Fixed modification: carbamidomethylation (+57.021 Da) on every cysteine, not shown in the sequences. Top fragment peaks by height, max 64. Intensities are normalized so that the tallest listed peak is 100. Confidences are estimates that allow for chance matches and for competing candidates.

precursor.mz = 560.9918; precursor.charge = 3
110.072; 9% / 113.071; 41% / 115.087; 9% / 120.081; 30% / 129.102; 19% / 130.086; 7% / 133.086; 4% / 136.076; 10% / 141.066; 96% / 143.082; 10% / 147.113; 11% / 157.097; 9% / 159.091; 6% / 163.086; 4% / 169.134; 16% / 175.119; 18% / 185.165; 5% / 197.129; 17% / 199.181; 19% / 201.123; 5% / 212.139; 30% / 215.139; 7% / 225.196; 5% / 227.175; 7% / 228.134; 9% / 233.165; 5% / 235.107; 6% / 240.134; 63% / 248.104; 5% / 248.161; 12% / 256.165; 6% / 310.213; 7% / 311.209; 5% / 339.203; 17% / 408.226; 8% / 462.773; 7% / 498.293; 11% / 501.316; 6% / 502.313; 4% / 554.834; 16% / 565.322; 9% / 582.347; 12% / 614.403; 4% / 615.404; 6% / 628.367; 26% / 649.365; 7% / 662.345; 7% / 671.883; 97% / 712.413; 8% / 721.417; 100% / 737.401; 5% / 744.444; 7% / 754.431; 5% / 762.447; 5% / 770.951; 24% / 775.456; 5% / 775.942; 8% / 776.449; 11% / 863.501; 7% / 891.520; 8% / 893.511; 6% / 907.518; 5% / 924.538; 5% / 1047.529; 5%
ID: (+43.01)-PVVSFIAGLTAPPGRR, probability 99%
Modifications: carbamylation on the N-terminus
Calculated monoisotopic mass: 1679.9471 Da
Precursor error: +3.8 ppm
Intensity explained: 69%
Observed mass: 1679.954 Da
What each peak is: 113.071 [a1], 120.081 [immonium F], 141.066 [b1], 175.119 [y1], 197.129 [internal-LT-H2O], 212.139 [a2], 215.139 [internal-LT], 235.107 [internal-SF], 240.134 [b2], 311.209 [a3], 339.203 [b3], 408.226 [b4-H2O], 462.773 [y9 2+], 498.293 [y10 2+], 554.834 [y11 2+], 565.322 [y5-NH3], 582.347 [y5], 628.367 [y12 2+], 671.883 [y13 2+], 712.413 [y14-H2O 2+], 721.417 [y14 2+], 737.401 [y7-NH3], 754.431 [y7], 770.951 [y15 2+], 907.518 [y9-NH3], 924.538 [y9]

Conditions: Organism: Homo sapiens. Enzyme used for proteolysis: trypsin. Fragmented by HCD.